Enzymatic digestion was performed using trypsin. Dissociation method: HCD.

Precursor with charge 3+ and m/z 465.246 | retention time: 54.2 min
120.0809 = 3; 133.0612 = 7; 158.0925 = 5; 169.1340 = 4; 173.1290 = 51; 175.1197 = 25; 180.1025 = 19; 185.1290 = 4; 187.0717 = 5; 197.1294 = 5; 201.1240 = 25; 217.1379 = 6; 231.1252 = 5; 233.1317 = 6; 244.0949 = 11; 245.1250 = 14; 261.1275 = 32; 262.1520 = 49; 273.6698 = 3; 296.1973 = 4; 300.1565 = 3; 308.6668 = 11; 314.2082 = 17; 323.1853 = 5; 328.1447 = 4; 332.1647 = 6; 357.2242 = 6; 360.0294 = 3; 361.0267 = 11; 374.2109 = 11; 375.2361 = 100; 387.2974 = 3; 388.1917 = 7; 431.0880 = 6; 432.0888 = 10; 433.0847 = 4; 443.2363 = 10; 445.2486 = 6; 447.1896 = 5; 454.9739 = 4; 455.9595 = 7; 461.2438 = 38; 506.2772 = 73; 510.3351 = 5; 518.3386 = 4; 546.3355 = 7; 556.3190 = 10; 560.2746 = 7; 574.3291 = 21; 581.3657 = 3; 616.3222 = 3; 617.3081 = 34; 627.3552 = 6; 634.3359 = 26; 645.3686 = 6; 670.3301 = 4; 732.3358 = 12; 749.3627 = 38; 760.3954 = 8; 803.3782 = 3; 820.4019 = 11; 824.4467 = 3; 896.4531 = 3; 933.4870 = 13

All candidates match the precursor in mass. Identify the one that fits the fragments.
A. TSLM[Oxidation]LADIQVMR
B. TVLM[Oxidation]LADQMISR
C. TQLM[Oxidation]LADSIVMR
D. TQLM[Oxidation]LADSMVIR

Option B: TVLM[Oxidation]LADQMISR. Matched b and y ions stand at 1 for A, 14 for B, 1 for C and 1 for D.

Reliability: 99%
Fragment ions:
| m/z | ion |
|---|---|
| 175.1197 | y1+ |
| 262.1520 | y2+ |
| 375.2361 | y3+ |
| 506.2772 | y4+ |
| 634.3359 | y5+ |
| 749.3627 | y6+ |
| 820.4019 | y7+ |
| 933.4870 | y8+ |
| 201.1240 | b2+ |
| 314.2082 | b3+ |
| 461.2438 | b4+ |
| 574.3291 | b5+ |
| 645.3686 | b6+ |
| 760.3954 | b7+ |
| 158.0925 | y1-NH3+ |
| 245.1250 | y2-NH3+ |
| 357.2242 | y3-H2O+ |
| 616.3222 | y5-H2O+ |
| 617.3081 | y5-NH3+ |
| 308.6668 | y5-H2O++ |
| 732.3358 | y6-NH3+ |
| 803.3782 | y7-NH3+ |
| 296.1973 | b3-H2O+ |
| 443.2363 | b4-H2O+ |
| 556.3190 | b5-H2O+ |
| 581.3657 | b6-CH4SO+ |
| 627.3552 | b6-H2O+ |
| 173.1290 | a2+ |
| 546.3355 | a5+ |
| 185.1290 | internal LA |
| 187.0717 | internal AD |
| 233.1317 | internal LM[Oxidation]-CO |
| 244.0949 | internal DQ |
| 261.1275 | internal LM[Oxidation] |
| 300.1565 | internal LAD |
| 332.1647 | internal M[Oxidation]LA |
| 374.2109 | internal LM[Oxidation]L |
| 445.2486 | internal LM[Oxidation]LA |
| 447.1896 | internal M[Oxidation]LAD |